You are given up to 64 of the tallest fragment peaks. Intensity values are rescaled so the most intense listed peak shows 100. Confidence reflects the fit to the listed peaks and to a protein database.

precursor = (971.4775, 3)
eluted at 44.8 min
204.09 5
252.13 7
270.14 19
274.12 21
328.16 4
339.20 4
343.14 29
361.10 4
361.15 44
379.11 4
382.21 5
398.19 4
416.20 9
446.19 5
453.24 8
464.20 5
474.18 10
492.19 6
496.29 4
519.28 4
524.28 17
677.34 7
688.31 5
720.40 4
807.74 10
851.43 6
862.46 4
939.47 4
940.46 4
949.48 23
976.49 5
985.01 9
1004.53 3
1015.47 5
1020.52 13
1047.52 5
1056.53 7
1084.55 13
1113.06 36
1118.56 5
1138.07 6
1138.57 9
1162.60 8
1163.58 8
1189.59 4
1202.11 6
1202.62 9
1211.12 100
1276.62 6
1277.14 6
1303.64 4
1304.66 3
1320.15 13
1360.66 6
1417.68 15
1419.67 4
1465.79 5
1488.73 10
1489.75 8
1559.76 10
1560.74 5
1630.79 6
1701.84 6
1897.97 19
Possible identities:
1. LC(+57.02)SMPVGGAAAPVAAAAGGGGAAAAEEKKEDK: confident, 99%
PTMs: carbamidomethylation on C2
Formula: C121H202N36O43S2
Cleavages seen: 21 of 31
From protein: Large ribosomal subunit protein P2 (100118234, A0A7M7R037)
Protein positions: 62-93
Precursor neutral mass: 2911.411 Da
Matched peaks: 274.12 (b2), 339.20 (AAPV internal), 343.14 (b3-H2O), 361.10 (C(+57.02)SM-H2O internal), 361.15 (b3), 379.11 (C(+57.02)SM internal), 382.21 (PVGGA internal), 453.24 (PVGGAA internal), 464.20 (a4), 474.18 (b4-H2O), 492.19 (b4), 519.28 (y4), 688.31 (b6), 940.46 (y21-H2O++), 949.48 (y21++), 976.49 (y8), 985.01 (y22++), 1015.47 (b11), 1020.52 (y23++), 1047.52 (y9), 1084.55 (y25++), 1113.06 (y26++), 1118.56 (y10), 1162.60 (y27++), 1189.59 (y11), 1202.11 (y28-H2O++), 1202.62 (y28-NH3++), 1211.12 (y28++), 1276.62 (y29++), 1303.64 (y13), 1320.15 (y30++), 1360.66 (y14), 1417.68 (y15), 1488.73 (y16), 1559.76 (y17), 1630.79 (y18), 1701.84 (y19), 1897.97 (y21)

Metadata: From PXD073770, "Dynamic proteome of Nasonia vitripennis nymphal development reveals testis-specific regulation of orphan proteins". The sample was sourced from Nasonia vitripennis. Enzyme used for proteolysis: trypsin. Data acquired on Q Exactive HF.